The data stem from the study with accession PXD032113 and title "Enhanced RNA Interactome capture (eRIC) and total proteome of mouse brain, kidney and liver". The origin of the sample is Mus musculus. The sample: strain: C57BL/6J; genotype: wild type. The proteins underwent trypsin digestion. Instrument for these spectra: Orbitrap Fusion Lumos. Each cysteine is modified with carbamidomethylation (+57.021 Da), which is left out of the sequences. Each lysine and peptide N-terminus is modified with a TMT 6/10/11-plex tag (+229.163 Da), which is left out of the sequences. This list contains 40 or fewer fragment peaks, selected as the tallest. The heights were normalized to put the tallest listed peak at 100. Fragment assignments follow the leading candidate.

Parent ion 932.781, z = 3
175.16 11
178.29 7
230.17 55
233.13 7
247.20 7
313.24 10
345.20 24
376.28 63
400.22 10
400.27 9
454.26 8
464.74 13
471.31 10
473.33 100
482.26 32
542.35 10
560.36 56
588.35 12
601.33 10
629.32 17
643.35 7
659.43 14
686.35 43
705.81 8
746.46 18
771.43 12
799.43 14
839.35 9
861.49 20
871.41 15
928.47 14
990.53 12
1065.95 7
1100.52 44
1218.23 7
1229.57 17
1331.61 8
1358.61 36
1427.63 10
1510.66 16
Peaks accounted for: 376.28 (y1 +K); 473.33 (y2 +P); 560.36 (y3 +S); 659.43 (y4 +V); 746.46 (y5 +S); 861.49 (y6 +D); 990.53 (y7 +E); 345.20 (b1 +D); 482.26 (b2 +H); 629.32 (b3 +F); 686.35 (b4 +G); 799.43 (b5 +L); 400.22 (b5^2); 928.47 (b6 +E); 464.74 (b6^2); 1100.52 (b8 +GD); 1229.57 (b9 +E); 1358.61 (b10 +E); 542.35 (y3-H2O); 1427.63 (b11-H2O); 454.26 (a2); 601.33 (a3); 771.43 (a5); 230.17 (tag ion)
Top candidate: DHFGLEGDEESTM[Oxidation]LEDSVSPK (confidence 0.99)
Modified residues: oxidation on M13
Elemental formula: C113[13C]8H188N26[15N]2O45S
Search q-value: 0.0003
Taxon: Mus musculus
Residues whose order the peaks leave open: G7-D8, S11-L14